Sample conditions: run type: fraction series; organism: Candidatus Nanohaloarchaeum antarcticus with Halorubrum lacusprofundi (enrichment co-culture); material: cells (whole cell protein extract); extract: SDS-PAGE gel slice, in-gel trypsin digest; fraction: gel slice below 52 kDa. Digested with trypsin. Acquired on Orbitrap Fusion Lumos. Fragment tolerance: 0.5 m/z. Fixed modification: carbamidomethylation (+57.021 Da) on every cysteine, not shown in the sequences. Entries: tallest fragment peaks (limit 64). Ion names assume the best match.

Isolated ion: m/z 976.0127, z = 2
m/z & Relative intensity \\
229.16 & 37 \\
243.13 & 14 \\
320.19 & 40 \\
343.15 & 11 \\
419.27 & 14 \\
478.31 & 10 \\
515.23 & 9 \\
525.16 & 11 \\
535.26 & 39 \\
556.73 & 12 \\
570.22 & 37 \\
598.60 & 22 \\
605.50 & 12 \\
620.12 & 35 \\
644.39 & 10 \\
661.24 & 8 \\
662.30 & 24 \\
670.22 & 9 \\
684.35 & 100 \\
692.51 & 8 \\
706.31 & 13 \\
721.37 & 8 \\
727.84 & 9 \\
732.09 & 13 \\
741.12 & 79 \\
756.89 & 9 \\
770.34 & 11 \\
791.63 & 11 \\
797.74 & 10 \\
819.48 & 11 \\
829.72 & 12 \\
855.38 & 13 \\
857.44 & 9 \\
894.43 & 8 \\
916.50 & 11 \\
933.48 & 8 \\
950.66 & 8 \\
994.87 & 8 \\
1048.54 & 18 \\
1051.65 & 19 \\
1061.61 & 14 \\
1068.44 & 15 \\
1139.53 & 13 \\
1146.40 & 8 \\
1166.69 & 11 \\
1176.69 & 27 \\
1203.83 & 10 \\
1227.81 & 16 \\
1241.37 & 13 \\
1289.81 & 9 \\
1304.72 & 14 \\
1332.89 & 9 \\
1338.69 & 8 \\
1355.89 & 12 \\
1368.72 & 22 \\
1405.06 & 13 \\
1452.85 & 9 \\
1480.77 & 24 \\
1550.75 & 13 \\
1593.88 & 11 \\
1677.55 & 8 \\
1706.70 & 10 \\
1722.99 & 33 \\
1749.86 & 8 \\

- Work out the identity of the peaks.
  229.16 y2 +PL, 1289.81 y12, 320.19 b3 +TAF, 419.27 b4 +V, 662.30 b6 +KD, 1068.44 b10, 1139.53 b11 +A, 570.22 b11++, 620.12 b12++ +V, 684.35 b13++ +E, 1480.77 b14 +L, 741.12 b14++, 1593.88 b15 +I, 797.74 b15++, 1722.99 b16 +E, 644.39 b6-H2O, 857.44 b8-NH3, 1051.65 b10-NH3

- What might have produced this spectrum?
  #1 TAFVKDPDGHAVELIEPL | 99%

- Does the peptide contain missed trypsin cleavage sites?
  Yes: after K5 (1 in all).

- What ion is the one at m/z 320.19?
  Ion: b3. m/z: 320.19. Corresponds to the first 3 residues (TAF), charge 1+.

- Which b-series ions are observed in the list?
  b3, b4, b6, b10, b11, b12, b13, b14, b15 and b16.